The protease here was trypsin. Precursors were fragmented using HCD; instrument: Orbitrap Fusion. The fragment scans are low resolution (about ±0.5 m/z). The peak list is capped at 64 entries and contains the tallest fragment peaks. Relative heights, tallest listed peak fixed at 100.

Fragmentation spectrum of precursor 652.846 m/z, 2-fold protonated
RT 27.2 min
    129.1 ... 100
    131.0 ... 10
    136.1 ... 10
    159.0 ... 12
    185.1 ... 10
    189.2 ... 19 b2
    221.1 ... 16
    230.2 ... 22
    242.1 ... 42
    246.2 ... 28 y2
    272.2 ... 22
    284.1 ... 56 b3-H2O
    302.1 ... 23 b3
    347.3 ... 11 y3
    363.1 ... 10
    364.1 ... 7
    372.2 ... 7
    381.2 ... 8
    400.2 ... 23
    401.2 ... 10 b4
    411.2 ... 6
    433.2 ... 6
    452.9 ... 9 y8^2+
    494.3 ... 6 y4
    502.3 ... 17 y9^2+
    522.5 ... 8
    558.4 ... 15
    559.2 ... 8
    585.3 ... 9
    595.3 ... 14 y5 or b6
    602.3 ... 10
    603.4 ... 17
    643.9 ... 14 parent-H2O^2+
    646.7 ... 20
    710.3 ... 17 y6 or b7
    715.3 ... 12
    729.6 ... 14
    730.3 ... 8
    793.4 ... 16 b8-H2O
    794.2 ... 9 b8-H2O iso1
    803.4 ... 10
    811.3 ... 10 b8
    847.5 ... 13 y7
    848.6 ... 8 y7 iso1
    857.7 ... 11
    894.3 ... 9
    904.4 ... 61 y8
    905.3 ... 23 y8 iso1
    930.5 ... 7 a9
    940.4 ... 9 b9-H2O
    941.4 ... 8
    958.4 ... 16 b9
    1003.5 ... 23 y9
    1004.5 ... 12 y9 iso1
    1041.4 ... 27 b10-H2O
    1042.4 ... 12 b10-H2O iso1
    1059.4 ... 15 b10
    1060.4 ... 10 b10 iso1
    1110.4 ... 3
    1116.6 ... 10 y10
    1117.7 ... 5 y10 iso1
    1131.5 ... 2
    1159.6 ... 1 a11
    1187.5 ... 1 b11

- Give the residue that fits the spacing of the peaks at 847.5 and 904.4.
  The distance between the peaks is 56.9, which fits the residue mass of glycine (G), 57.0.

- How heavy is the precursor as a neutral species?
  Evaluating 2 × (m/z − 1.00728) gives 1303.677 Da.

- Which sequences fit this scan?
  {"STLVGHDTFTKV": "99%"}